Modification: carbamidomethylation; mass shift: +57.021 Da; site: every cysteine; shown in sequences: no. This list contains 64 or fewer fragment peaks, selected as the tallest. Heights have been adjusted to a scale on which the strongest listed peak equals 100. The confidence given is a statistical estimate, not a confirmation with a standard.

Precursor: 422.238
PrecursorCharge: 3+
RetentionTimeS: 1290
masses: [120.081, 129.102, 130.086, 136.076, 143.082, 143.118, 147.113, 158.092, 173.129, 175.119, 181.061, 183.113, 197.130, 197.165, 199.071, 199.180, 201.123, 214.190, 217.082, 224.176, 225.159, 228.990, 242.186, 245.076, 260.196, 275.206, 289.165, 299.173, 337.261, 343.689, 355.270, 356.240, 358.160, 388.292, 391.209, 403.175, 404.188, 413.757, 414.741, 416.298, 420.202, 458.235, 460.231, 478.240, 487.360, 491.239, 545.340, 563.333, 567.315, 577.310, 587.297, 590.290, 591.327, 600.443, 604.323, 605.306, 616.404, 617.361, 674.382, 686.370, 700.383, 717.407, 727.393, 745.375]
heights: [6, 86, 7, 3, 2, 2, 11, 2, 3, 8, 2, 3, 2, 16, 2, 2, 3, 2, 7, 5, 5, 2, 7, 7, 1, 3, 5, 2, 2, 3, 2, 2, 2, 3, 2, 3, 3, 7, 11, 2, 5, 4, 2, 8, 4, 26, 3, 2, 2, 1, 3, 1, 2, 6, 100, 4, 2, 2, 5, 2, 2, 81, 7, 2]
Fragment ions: y1 +K at 147.113; y3 +IR at 416.298; y4 +E at 545.340; y5 +E at 674.382; b3 +RYA at 391.209; b4 +S at 478.240; b5 +I at 591.327; y1-H2O at 129.102; y1-NH3 at 130.086; b4-H2O at 460.231; a5 at 563.333; Imm-Y at 136.076
Call: RYASIEEIRK (prob. 0.85)
Elemental formula: C55H93N17O17; Intensity explained: 25%; Bonds covered: 6 of 9; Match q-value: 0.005; Precursor neutral mass: 1263.692 Da; Order not shown by the fragments: R1-A3, I8-R9

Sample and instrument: Sample conditions: organism: Metallosphaera javensis and Candidatus Micrarchaeota ARM-1; material: whole cells; treatment: co-culture with symbiont ARM-1. Proteins were subjected to digestion with trypsin. The instrument was Orbitrap Exploris 480, and the fragmentation method was HCD.